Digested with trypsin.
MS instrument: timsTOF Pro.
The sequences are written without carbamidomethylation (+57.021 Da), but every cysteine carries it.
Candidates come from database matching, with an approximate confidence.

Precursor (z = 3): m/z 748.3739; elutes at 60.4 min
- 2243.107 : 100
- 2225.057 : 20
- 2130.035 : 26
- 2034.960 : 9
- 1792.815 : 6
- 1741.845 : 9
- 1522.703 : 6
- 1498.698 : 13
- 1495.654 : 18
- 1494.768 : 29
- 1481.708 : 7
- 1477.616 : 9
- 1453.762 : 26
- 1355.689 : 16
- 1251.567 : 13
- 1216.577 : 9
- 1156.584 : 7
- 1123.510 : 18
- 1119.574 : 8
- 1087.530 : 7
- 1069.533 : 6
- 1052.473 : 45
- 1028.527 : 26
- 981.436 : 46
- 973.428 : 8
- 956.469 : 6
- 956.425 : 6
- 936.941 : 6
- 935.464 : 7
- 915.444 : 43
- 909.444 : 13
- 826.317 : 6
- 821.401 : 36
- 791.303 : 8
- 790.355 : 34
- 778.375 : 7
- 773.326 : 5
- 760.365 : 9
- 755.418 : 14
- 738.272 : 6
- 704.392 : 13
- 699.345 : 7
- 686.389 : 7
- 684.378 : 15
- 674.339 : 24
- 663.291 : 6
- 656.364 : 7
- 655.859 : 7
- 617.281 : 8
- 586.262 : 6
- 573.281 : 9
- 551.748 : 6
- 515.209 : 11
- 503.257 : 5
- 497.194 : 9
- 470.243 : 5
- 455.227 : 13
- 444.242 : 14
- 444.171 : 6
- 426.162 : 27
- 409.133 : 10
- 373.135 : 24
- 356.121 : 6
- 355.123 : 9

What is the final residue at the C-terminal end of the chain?
Arginine [R].

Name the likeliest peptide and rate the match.
#1 LPYQCQPSLQLCATLHTGR, 99%

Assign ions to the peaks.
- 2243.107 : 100 precursor
- 2225.057 : 20 ?
- 2130.035 : 26 y18
- 2034.960 : 9 ?
- 1792.815 : 6 ?
- 1741.845 : 9 y15
- 1522.703 : 6 ?
- 1498.698 : 13 ?
- 1495.654 : 18 ?
- 1494.768 : 29 ?
- 1481.708 : 7 ?
- 1477.616 : 9 ?
- 1453.762 : 26 y13
- 1355.689 : 16 ?
- 1251.567 : 13 ?
- 1216.577 : 9 ?
- 1156.584 : 7 y10
- 1123.510 : 18 ?
- 1119.574 : 8 ?
- 1087.530 : 7 b9
- 1069.533 : 6 b9-H2O
- 1052.473 : 45 ?
- 1028.527 : 26 y9
- 981.436 : 46 ?
- 973.428 : 8 ?
- 956.469 : 6 ?
- 956.425 : 6 b8-H2O
- 936.941 : 6 ?
- 935.464 : 7 y16²⁺
- 915.444 : 43 y8
- 909.444 : 13 ?
- 826.317 : 6 ?
- 821.401 : 36 ?
- 791.303 : 8 ?
- 790.355 : 34 b6
- 778.375 : 7 ?
- 773.326 : 5 b6-NH3
- 760.365 : 9 ?
- 755.418 : 14 y7
- 738.272 : 6 ?
- 704.392 : 13 ?
- 699.345 : 7 int PSLQLC
- 686.389 : 7 ?
- 684.378 : 15 y6
- 674.339 : 24 ?
- 663.291 : 6 ?
- 656.364 : 7 ?
- 655.859 : 7 ?
- 617.281 : 8 ?
- 586.262 : 6 ?
- 573.281 : 9 ?
- 551.748 : 6 ?
- 515.209 : 11 ?
- 503.257 : 5 ?
- 497.194 : 9 ?
- 470.243 : 5 y4
- 455.227 : 13 ?
- 444.242 : 14 ?
- 444.171 : 6 ?
- 426.162 : 27 ?
- 409.133 : 10 ?
- 373.135 : 24 ?
- 356.121 : 6 ?
- 355.123 : 9 ?

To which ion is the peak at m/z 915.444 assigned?
It is y8 at m/z 915.444: the last 8 residues (CATLHTGR), charge 1+.

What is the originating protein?
Complement component C7 (A0A8C7SXR9, Oncorhynchus mykiss), residues 779 to 797; it is shared, with other genes numbering 13.

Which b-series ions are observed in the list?
b6 and b9.

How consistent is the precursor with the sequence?
A theoretical m/z of 748.3735 puts the error at +0.5 ppm.